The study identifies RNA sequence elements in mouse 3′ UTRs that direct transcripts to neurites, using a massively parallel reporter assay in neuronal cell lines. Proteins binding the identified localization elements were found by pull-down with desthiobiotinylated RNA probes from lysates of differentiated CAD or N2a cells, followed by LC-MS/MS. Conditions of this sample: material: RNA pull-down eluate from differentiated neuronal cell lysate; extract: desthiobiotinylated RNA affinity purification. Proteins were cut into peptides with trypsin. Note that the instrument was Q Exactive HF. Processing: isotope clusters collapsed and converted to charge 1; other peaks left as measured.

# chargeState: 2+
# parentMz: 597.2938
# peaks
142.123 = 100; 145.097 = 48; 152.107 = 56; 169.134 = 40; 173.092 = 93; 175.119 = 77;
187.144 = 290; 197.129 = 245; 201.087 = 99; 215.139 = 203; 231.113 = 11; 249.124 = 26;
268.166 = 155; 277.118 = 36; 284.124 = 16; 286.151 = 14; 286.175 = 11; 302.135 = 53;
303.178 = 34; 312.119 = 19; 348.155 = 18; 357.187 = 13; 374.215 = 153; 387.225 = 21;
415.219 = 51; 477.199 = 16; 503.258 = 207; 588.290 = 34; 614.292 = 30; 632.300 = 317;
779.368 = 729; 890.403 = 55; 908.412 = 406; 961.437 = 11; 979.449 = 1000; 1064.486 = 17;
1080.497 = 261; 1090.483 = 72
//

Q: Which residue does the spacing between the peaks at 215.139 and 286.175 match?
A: The distance between the peaks is 71.036, which fits the residue mass of alanine (A), 71.037.

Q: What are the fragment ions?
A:
| m/z | ion |
|---|---|
| 175.119 | y1 +R |
| 303.178 | y2 +Q |
| 374.215 | y3 +A |
| 503.258 | y4 +E |
| 632.300 | y5 +E |
| 779.368 | y6 +F |
| 908.412 | y7 +E |
| 979.449 | y8 +A |
| 1080.497 | y9 +T |
| 215.139 | b2 +LT |
| 286.175 | b3 +A |
| 415.219 | b4 +E |
| 286.151 | y2-NH3 |
| 357.187 | y3-NH3 |
| 614.292 | y5-H2O |
| 890.403 | y7-H2O |
| 961.437 | y8-H2O |
| 197.129 | b2-H2O |
| 268.166 | b3-H2O |
| 187.144 | a2 |
| 387.225 | a4 |
| 588.290 | precursor-H2O++ |
| 145.097 | internal TA-CO |
| 173.092 | internal TA |
| 201.087 | internal AE |
| 249.124 | internal EF-CO |
| 277.118 | internal EF |
| 284.124 | internal TAE-H2O |
| 302.135 | internal TAE |
| 348.155 | internal AEF |
| 477.199 | internal AEFE |

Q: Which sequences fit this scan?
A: LTAEFEEAQR
Posterior probability: 99%

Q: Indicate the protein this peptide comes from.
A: Ribosome-binding protein 1 (Rrbp1, Q99PL5), residues 1506 to 1515.

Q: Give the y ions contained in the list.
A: y1, y2, y3, y4, y5, y6, y7, y8 and y9.

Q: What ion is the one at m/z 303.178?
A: mz=303.178; ion=y2; description=the last 2 residues (QR), charge 1+